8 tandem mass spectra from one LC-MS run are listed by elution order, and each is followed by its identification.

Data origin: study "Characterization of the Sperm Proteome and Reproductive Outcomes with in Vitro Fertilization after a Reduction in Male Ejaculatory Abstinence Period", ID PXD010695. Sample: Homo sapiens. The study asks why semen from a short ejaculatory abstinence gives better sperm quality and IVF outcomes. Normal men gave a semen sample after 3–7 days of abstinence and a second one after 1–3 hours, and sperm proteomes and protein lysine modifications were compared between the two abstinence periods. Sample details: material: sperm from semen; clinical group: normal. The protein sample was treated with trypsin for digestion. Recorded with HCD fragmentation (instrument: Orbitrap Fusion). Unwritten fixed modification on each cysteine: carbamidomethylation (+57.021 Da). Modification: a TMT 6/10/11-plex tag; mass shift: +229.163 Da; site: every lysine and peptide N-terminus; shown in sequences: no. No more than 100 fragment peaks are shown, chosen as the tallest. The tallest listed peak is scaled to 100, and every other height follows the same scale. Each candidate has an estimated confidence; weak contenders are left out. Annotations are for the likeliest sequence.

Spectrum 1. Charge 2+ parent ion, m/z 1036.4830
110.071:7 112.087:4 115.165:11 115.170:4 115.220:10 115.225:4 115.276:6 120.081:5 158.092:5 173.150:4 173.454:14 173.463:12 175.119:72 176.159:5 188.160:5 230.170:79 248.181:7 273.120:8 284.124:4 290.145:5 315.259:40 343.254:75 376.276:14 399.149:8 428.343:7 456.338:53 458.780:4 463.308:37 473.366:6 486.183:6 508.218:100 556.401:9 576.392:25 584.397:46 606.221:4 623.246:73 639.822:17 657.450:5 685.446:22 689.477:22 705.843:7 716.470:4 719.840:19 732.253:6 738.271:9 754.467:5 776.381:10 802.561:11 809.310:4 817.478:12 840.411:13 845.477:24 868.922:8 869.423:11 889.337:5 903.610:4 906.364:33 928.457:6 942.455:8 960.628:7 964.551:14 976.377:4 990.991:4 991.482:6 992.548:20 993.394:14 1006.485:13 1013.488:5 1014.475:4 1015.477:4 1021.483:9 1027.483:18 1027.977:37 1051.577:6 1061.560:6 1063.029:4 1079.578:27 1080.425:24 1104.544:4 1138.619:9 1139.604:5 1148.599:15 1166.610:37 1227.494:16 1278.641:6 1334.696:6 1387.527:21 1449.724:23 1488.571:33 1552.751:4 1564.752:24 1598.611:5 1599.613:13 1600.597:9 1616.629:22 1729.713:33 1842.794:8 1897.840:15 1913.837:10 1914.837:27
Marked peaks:
mz,ion
112.087,immonium R-NH3
120.081,immonium F
158.092,y1-NH3
175.119,y1
230.170,whole tag
273.120,y2-NH3
284.124,internal PAD
290.145,y2
315.259,a1
343.254,b1
399.149,internal PADD
428.343,a2
456.338,b2
486.183,internal PADDS
508.218,y4
556.401,a3
584.397,b3
606.221,y5-NH3
623.246,y5
657.450,a4
685.446,b4
738.271,y6
809.310,y7
817.478,a5
845.477,b5
889.337,y8-NH3
906.364,y8
964.551,a6
992.548,b6
993.394,y9
1027.483,parent-H2O(2+)
1027.977,parent-NH3(2+)
1051.577,a7
1061.560,b7-H2O
1079.578,b7
1080.425,y10
1138.619,a8
1148.599,b8-H2O
1166.610,b8
1227.494,y11
1334.696,b10
1387.527,y12
1449.724,b11
1488.571,y13
1564.752,b12
1598.611,y14-H2O
1599.613,y14-NH3
1616.629,y14
1729.713,y15
1897.840,b15
Best hit: LLQTCFSSPADDSMDR
Confidence: high, 99%
Other possibilities: -
Intensity explained: 72%; Neutral mass: 2070.951 Da; Stretches of unproven order: S13-M14

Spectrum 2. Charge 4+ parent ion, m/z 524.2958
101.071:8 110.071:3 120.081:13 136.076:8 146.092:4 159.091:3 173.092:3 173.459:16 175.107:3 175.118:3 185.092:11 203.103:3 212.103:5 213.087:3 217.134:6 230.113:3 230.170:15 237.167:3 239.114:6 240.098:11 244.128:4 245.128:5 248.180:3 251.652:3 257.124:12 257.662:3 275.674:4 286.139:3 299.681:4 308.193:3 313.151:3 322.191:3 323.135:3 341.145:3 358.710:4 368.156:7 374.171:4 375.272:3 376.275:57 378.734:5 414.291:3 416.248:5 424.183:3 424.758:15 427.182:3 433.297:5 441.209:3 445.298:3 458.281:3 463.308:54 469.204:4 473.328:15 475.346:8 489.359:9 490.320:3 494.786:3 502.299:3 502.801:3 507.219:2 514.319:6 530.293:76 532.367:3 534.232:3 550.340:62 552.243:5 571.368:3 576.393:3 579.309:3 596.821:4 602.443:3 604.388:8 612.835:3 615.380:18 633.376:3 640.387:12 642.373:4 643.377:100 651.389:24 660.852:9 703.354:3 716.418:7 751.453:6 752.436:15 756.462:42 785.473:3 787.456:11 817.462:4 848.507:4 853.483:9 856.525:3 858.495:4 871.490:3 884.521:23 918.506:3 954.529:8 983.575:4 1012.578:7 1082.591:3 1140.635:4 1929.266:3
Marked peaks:
mz,ion
101.071,immonium Q
159.091,immonium W
175.107,internal TT-CO
185.092,internal TT-H2O
203.103,internal TT
212.103,internal QT-H2O
230.113,internal QT
230.170,whole tag
257.124,internal QQ
275.674,y3(2+)
376.275,y1
416.248,b1
445.298,y2-H2O
463.308,y2
502.299,a2
530.293,b2
550.340,y3
596.821,y9-H2O(2+)
615.380,a3
633.376,y4-H2O
643.377,b3
651.389,y4
660.852,y10-H2O(2+)
752.436,y5
756.462,b4
853.483,y6
856.525,a5
884.521,b5
954.529,y7
1012.578,b6
1082.591,y8
1140.635,b7
Best hit: WNLLQQQTTTTSSK
Confidence: high, 99%
Other possibilities: -
Intensity explained: 64%; Neutral mass: 2093.154 Da; Stretches of unproven order: none

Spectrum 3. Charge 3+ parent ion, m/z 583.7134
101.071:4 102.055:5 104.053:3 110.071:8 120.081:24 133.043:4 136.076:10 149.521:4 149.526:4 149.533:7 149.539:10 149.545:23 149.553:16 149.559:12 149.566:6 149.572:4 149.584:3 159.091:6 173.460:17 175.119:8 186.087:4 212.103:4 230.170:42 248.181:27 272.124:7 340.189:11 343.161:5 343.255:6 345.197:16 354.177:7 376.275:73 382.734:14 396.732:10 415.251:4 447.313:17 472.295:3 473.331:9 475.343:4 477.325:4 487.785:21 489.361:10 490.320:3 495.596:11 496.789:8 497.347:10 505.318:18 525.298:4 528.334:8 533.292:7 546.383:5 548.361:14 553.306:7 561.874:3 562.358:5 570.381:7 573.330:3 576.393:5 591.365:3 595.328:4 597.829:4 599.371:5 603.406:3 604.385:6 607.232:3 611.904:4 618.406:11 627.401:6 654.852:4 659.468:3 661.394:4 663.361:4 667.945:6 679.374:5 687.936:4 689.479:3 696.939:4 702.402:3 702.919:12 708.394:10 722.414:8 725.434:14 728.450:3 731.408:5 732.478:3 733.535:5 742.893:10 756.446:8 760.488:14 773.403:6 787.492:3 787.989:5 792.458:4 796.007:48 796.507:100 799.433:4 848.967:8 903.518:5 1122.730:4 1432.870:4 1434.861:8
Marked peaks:
mz,ion
101.071,immonium Q
102.055,immonium E
120.081,immonium F
230.170,whole tag
376.275,y1
415.251,b2
497.347,y4(2+)
528.334,b3
561.874,y5(2+)
627.401,b4
667.945,y7(2+)
728.450,a5
733.535,y2
756.446,b5
903.518,b6
1122.730,y5
Best hit: GQLVEFLKK
Confidence: high, 99%
Other possibilities: -
Intensity explained: 21%; Neutral mass: 1748.118 Da; Stretches of unproven order: G1-Q2

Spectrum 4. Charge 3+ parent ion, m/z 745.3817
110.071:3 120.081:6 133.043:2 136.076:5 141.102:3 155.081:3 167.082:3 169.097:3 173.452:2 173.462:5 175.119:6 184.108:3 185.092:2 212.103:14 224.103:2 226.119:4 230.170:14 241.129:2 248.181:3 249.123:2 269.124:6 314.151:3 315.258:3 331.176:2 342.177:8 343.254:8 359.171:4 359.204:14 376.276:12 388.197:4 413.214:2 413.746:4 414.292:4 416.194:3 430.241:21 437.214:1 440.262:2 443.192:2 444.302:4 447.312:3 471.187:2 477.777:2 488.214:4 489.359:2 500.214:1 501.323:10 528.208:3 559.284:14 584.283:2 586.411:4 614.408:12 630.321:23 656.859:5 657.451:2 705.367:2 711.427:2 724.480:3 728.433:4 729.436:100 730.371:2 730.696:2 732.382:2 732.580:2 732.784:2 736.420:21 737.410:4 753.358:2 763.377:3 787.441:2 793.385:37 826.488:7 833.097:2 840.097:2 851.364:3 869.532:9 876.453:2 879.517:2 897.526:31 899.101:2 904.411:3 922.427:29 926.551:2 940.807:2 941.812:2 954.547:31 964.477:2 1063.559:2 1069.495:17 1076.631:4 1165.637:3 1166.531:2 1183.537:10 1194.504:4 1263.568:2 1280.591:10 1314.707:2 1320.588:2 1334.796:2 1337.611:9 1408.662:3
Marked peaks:
mz,ion
120.081,immonium F
136.076,immonium Y
141.102,internal PA-CO
155.081,internal GP
167.082,internal PS-H2O
169.097,internal PA
175.119,y1
184.108,internal PN-CO
185.092,internal PS
212.103,internal PN
226.119,internal PAG
230.170,whole tag
269.124,internal GPN
315.258,a1
342.177,y3-NH3
343.254,b1
359.171,internal PNF
359.204,y3
413.214,y4-NH3
416.194,internal GPNF
430.241,y4
437.214,internal PAGPN
444.302,b2
488.214,internal PNFE
501.323,b3
559.284,y5
584.283,internal PAGPNF
586.411,a4
614.408,b4
630.321,y6
711.427,b5-H2O
729.436,b5
753.358,y14(2+)
793.385,y7
826.488,b6
869.532,a7
879.517,b7-H2O
897.526,b7
904.411,y8-H2O
922.427,y8
926.551,a8
954.547,b8
1069.495,y9
1165.637,b10
1183.537,y10
1263.568,y11-NH3
1280.591,y11
1320.588,y12-NH3
1337.611,y12
1408.662,y13
Best hit: ITGLDPAGPNFEYAEAPSR
Confidence: high, 99%
Other possibilities: -
Intensity explained: 77%; Neutral mass: 2233.123 Da; Stretches of unproven order: P17-S18

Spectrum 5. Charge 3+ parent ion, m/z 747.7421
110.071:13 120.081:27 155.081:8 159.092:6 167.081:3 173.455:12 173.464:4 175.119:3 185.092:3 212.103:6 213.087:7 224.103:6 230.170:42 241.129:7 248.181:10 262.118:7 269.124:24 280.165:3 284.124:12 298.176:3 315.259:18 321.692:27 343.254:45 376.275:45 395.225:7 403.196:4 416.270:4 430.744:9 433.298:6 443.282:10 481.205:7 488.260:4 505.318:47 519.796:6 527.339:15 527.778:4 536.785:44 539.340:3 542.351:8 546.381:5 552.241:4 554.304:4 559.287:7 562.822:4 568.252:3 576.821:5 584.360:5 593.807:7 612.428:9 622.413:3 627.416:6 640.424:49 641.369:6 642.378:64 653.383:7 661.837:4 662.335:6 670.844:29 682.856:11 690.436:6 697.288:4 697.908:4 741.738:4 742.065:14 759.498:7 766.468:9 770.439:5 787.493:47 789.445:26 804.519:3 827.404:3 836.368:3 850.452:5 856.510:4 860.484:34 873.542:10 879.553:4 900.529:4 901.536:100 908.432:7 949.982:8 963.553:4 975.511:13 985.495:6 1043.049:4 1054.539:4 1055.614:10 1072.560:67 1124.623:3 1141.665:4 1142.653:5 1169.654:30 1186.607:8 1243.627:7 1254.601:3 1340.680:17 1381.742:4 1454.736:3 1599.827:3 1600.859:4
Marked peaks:
mz,ion
110.071,immonium H
120.081,immonium F
155.081,internal PG
167.081,internal PS-H2O
185.092,internal PS
212.103,internal NP
213.087,internal PD
230.170,whole tag
262.118,internal FN
269.124,internal NPG
280.165,internal PSL-H2O
284.124,internal PDA
298.176,internal PSL
315.259,a1
321.692,y3(2+)
343.254,b1
376.275,y1
395.225,y4(2+)
430.744,y5(2+)
481.205,internal PGNPD
488.260,y6(2+)
505.318,y2
527.339,b3
527.778,y7-H2O(2+)
536.785,y7(2+)
552.241,internal PGNPDA
559.287,internal PSLFN
568.252,internal PDAFH
593.807,y8(2+)
612.428,a4
622.413,b4-H2O
640.424,b4
642.378,y3
661.837,y10-H2O(2+)
662.335,y10-NH3(2+)
670.844,y10(2+)
741.738,parent-H2O(3+)
742.065,parent-NH3(3+)
759.498,a5
787.493,b5
789.445,y4
860.484,y5
873.542,a6
901.536,b6
949.982,y15(2+)
975.511,y6
1055.614,b8
1072.560,y7
1141.665,a9
1169.654,b9
1186.607,y8
1243.627,y9
1340.680,y10
1381.742,b11
1454.736,y11
1599.827,b13
Best hit: LPSLFNPGNPDAFHEK
Confidence: high, 99%
Other possibilities: -
Intensity explained: 81%; Neutral mass: 2240.204 Da; Stretches of unproven order: P2-S3

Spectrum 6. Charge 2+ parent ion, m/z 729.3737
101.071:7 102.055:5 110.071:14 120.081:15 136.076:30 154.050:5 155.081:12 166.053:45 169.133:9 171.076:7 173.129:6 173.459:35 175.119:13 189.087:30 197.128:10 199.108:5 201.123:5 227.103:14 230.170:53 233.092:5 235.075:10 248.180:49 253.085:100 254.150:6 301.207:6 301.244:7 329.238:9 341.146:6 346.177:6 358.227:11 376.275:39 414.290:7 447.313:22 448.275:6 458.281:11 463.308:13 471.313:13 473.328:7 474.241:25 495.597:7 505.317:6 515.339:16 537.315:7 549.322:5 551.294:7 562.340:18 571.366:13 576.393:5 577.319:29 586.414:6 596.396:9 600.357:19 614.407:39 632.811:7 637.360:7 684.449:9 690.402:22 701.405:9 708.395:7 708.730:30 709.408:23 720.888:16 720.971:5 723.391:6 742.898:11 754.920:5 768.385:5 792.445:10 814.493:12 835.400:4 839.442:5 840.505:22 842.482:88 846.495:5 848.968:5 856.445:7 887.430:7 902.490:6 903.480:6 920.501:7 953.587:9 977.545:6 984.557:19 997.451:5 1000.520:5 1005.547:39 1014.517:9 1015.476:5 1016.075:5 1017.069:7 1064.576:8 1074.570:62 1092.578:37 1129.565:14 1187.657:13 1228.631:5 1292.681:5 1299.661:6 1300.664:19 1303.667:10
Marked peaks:
mz,ion
101.071,immonium Q
102.055,immonium E
136.076,immonium Y
166.053,y1
189.087,y2-CH4SO
230.170,whole tag
235.075,y2-H2O
253.085,y2
358.227,b1
471.313,b2
600.357,b3
842.482,b5
977.545,a6
1005.547,b6
1064.576,a7
1074.570,b7-H2O
1092.578,b7
1187.657,b8-H2O
Best hit: QIEELYSISM(+15.99)
Confidence: high, 99%
Other possibilities: -
Intensity explained: 39%; Neutral mass: 1456.733 Da; Stretches of unproven order: E4-L5

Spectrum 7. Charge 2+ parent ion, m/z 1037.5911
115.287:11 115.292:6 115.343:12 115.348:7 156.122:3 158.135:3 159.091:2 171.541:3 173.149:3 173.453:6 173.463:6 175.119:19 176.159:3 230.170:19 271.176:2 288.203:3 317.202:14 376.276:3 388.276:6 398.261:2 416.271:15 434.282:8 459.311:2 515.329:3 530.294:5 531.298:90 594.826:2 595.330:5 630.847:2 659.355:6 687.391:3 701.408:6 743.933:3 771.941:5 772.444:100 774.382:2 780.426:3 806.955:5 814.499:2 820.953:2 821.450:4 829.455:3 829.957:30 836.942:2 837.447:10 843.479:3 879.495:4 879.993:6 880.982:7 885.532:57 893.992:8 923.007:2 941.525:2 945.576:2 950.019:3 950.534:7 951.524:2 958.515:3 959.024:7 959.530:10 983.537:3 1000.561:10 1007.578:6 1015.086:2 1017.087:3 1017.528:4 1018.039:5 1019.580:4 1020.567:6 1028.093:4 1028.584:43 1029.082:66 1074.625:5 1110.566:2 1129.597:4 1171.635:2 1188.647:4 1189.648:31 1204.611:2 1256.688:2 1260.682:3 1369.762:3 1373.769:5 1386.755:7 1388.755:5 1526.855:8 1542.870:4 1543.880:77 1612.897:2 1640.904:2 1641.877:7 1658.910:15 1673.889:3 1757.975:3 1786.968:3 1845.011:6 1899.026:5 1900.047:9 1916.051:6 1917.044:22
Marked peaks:
mz,ion
159.091,immonium W
175.119,y1
230.170,whole tag
271.176,y2-NH3
288.203,y2
317.202,b1
388.276,a2
398.261,b2-H2O
416.271,b2
515.329,y4
659.355,internal GKED
701.408,y5
743.933,y10(2+)
772.444,y11(2+)
814.499,y6
820.953,y12-NH3(2+)
821.450,y12-NH3(2+) 13C
885.532,y7
941.525,b13-NH3(2+)
983.537,y8-NH3
1000.561,y8
1028.093,parent-H2O(2+)
1028.584,parent-NH3(2+)
1029.082,parent-NH3(2+) 13C
1129.597,y9
1171.635,b7-NH3
1526.855,y11-NH3
1543.880,y11
1640.904,y12-NH3
Best hit: SVNGKEDAIWNLLR picked at isotope +1
Confidence: fairly high, 90%
Other possibilities: -
Intensity explained: 50%; Neutral mass: 2073.168 Da (M+1 peak); Stretches of unproven order: N11-L12

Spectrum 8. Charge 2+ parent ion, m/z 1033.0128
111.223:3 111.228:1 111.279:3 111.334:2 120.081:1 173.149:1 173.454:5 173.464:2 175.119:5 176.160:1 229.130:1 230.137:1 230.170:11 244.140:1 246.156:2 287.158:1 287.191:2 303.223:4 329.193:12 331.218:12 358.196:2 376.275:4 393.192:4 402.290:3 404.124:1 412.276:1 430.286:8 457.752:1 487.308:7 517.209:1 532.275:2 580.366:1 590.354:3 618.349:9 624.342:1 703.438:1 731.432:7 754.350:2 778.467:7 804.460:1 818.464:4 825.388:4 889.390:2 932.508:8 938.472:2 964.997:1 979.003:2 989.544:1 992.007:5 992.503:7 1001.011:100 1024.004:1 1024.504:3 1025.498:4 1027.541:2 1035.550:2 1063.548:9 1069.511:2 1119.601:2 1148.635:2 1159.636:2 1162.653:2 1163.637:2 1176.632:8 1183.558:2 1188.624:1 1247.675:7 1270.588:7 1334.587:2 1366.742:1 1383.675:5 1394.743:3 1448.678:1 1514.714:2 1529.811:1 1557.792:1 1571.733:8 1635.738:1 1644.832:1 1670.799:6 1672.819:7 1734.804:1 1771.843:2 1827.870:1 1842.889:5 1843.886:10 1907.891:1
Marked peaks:
mz,ion
120.081,immonium F
175.119,y1
229.130,y2-NH3
230.170,whole tag
246.156,y2
303.223,a1
329.193,y3-CH4SO
331.218,b1
393.192,y3
402.290,a2
412.276,b2-H2O
430.286,b2
487.308,b3
590.354,a4
618.349,b4
703.438,a5
731.432,b5
754.350,y6-CH4SO
818.464,b6
825.388,y7-CH4SO
889.390,y7
932.508,b7
938.472,y8-CH4SO
1001.011,parent-CH4SO(2+)
1024.004,parent-H2O(2+)
1024.504,parent-NH3(2+)
1035.550,a8
1063.548,b8
1069.511,y9-CH4SO
1148.635,a9
1176.632,b9
1183.558,y10-CH4SO
1247.675,b10
1270.588,y11-CH4SO
1334.587,y11
1366.742,a11
1383.675,y12-CH4SO
1394.743,b11
1514.714,y13-CH4SO
1529.811,a12
1557.792,b12
1571.733,y14-CH4SO
1635.738,y14
1644.832,a13
1670.799,y15-CH4SO
1672.819,b13
1734.804,y15
Best hit: TVGMLSNMIAFYDM(+15.99)AR
Confidence: high, 99%
Other possibilities: -
Intensity explained: 76%; Neutral mass: 2064.011 Da; Stretches of unproven order: none